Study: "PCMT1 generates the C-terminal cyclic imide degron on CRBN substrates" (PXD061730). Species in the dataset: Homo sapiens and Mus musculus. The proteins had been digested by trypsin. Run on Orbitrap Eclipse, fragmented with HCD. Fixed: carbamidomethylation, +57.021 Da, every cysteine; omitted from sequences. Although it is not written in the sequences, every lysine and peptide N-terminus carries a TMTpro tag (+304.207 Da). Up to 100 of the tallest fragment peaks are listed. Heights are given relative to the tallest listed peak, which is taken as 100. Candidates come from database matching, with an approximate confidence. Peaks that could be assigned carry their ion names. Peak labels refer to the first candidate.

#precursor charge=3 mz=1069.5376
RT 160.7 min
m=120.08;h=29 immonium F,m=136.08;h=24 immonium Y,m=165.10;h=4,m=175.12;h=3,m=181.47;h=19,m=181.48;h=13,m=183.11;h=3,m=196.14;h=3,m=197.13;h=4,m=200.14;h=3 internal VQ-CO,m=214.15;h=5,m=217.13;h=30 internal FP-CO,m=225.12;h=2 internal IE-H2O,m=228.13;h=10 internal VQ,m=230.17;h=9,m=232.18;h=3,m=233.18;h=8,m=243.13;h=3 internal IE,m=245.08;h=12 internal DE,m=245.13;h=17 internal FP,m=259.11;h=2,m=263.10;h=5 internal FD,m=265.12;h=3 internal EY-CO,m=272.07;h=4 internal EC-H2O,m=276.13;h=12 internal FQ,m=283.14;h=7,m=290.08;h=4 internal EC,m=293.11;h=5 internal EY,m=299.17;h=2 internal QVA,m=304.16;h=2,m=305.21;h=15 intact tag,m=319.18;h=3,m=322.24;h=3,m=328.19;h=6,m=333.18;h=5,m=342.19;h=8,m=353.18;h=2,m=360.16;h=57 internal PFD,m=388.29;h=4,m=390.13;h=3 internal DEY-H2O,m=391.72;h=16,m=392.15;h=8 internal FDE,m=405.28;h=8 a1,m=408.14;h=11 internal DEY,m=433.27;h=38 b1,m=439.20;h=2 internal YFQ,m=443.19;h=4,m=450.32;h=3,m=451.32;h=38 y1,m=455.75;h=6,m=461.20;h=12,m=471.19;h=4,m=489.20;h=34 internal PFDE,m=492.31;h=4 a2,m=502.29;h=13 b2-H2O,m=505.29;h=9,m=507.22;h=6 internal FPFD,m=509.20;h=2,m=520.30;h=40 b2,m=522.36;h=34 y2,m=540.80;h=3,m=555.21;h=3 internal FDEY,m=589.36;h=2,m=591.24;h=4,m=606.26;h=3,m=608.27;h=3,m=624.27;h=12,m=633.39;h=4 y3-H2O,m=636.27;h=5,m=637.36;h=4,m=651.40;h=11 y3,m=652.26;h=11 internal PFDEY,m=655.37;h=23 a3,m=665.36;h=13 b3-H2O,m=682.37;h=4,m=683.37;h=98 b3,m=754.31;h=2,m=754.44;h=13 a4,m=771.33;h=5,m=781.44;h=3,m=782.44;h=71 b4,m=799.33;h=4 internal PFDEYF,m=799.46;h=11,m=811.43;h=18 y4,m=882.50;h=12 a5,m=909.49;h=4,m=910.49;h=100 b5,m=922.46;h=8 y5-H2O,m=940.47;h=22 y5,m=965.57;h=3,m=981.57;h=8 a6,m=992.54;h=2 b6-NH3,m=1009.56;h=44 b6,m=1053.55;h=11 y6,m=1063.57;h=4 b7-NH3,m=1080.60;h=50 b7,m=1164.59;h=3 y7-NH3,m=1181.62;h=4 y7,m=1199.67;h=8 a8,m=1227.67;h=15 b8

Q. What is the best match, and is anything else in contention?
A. QSYVQVAFPFDEYFQIECEAK
Probability: 99%

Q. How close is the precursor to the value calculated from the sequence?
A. The calculated value is m/z 1069.5382, and the resulting error is -0.5 ppm.

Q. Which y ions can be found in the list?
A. y1, y2, y3, y4, y5, y6 and y7.

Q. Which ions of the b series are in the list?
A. b1, b2, b3, b4, b5, b6, b7 and b8.

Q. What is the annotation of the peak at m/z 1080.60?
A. m/z 1080.60 is labelled b7, which refers to the first 7 residues (QSYVQVA), charge 1+.